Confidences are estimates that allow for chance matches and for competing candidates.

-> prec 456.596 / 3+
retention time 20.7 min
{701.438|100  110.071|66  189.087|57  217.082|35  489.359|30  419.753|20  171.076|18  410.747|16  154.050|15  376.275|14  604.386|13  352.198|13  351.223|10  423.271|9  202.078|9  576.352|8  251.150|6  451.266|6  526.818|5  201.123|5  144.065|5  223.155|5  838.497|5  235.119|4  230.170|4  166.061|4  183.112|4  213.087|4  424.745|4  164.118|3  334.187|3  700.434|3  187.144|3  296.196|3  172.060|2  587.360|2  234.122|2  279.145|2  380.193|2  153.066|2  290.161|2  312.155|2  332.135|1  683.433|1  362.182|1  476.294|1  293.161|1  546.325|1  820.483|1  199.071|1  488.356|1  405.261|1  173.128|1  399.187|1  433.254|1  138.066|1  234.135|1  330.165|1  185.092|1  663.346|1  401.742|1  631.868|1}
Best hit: SEVTIHPDIK[+229.1629]
Estimated probability: 99%
Mods: a TMT 6/10/11-plex tag on K10; Chemical formula: C58[13C]4H103N14[15N]O19; Cleavages seen: 8 of 9; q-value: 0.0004; Protein: Long-chain fatty acid--CoA ligase (EU348_10520, A0A411DMK1); Residues: 121-130; Precursor neutral mass: 1366.766 Da
Fragment annotation: y4 at 701.438, immonium H at 110.071, a2 at 189.087, b2 at 217.082, y2 at 489.359, y5^2 at 419.753, y5-H2O^2 at 410.747, y1 at 376.275, y3 at 604.386, int(TIH) at 352.198, y4^2 at 351.223, y8^2 at 576.352, int(IH) at 251.150, int(VTIH) at 451.266, y7^2 at 526.818, int(VT) at 201.123, int(IH-CO) at 223.155, y5 at 838.497, int(HP) at 235.119, intact tag at 230.170, int(VT-H2O) at 183.112, int(PD) at 213.087, int(TIH-H2O) at 334.187, y3-NH3 at 587.360, int(EVT-H2O) at 312.155, y4-H2O at 683.433, y6^2 at 476.294, y5-H2O at 820.483, b2-H2O at 199.071, int(VT-CO) at 173.128, b4-H2O at 399.187, int(EVT) at 330.165, int(PD-CO) at 185.092, y9-H2O^2 at 631.868

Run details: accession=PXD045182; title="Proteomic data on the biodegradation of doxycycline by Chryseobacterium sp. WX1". Sample: Chryseobacterium sp. P567. Experimental condition: strain: WX1; material: cells; time: 24 h; medium: doxycycline degradation medium. The protease used was trypsin. Acquisition: HCD on Orbitrap Exploris 480.